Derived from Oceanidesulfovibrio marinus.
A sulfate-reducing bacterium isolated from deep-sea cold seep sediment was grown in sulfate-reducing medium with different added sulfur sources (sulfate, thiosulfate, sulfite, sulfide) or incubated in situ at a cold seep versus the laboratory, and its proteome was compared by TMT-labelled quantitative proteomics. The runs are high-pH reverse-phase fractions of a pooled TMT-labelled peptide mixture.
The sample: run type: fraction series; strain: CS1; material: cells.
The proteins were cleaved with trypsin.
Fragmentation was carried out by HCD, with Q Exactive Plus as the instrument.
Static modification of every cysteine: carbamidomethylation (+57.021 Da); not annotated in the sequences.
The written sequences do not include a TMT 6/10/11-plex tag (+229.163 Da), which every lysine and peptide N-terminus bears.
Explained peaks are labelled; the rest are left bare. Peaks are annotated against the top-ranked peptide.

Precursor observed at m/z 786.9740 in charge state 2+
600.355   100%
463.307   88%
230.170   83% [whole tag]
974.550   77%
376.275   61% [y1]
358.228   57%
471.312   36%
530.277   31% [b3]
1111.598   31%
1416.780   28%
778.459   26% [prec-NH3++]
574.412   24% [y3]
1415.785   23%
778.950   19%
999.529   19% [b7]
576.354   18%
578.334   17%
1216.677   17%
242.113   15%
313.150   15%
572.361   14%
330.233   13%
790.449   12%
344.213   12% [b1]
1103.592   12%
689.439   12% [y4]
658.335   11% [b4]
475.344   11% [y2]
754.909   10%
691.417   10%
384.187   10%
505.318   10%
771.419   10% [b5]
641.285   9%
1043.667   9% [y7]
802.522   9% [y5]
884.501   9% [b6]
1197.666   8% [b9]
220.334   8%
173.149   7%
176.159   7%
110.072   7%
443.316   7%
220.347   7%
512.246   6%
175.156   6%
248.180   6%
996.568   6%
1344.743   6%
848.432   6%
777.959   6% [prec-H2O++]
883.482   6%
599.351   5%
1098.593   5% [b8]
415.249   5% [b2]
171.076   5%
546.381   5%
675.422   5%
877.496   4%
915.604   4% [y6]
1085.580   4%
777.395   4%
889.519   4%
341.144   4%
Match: NADQLIDVVK, high
Molecular formula: C64[13C]8H123N15[15N]2O21
Matched intensity: 32%
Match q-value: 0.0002
Protein: Malate dehydrogenase (E8L03_13145, A0ABX6NGR0)
Residues: 115-124
Apparently also in the isolation window: QLEPWLDSK/2 at m/z 787.46, with 463.307 y2 | 471.312 b2 | 578.334 y3 | 600.355 b3 | 691.417 y4 | 877.496 y5 | 883.482 b5 | 974.550 y6 | 996.568 b6 | 1103.592 y7 | 1111.598 b7 | 1216.677 y8